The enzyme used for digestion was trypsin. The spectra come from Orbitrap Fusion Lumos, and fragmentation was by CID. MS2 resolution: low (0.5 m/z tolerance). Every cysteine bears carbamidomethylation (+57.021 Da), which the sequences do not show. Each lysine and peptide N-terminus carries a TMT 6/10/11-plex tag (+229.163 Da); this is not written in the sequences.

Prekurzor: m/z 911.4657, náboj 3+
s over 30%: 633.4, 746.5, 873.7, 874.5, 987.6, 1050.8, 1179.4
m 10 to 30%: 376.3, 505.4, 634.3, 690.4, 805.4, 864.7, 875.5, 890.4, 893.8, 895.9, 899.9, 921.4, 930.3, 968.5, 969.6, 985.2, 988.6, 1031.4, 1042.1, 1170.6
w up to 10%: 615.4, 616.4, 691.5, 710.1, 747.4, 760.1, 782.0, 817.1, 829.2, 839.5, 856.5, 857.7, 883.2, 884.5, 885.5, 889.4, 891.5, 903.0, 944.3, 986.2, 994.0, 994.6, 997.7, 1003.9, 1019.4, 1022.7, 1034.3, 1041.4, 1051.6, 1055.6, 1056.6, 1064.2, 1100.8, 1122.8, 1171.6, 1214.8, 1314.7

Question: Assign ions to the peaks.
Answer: 376.3 -> y1+ +K; 505.4 -> y2+ +E; 633.4 -> y3+ +Q; 746.5 -> y4+ +I; 874.5 -> y5+ +Q; 987.6 -> y6+ +L; 1100.8 -> y7+ +L; 1214.8 -> y8+ +N; 710.1 -> y10++ +GM[Oxidation]; 782.0 -> y12++ +GS; 839.5 -> y13++ +D; 883.2 -> y14++ +S; 690.4 -> b4+; 805.4 -> b5+ +D; 968.5 -> b6+ +Y; 1055.6 -> b7+ +S; 1314.7 -> b10+ +DGS; 760.1 -> b12++ +GM[Oxidation]; 817.1 -> b13++ +N; 873.7 -> b14++ +L; 930.3 -> b15++ +L; 994.0 -> b16++ +Q; 1050.8 -> b17++ +I; 1179.4 -> b19++ +QE; 615.4 -> y3-H2O+; 856.5 -> y5-H2O+; 864.7 -> b14-H2O++; 985.2 -> b16-H2O++; 1170.6 -> b8+ or y19++; 634.3 -> y3+ isotope; 691.5 -> b4+ isotope; 747.4 -> y4+ isotope; 875.5 -> y5+ isotope; 988.6 -> y6+ isotope; 1056.6 -> b7+ isotope

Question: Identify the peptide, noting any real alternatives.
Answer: YSPIDYSDGSGM[Oxidation]NLLQIQEK, 99%

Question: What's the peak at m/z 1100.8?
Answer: What appears at m/z 1100.8 is y7+, namely the last 7 residues (LLQIQEK), charge 1+.

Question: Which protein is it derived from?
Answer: Xylulose kinase (Xylb, Q3MIF4), residues 208 to 227.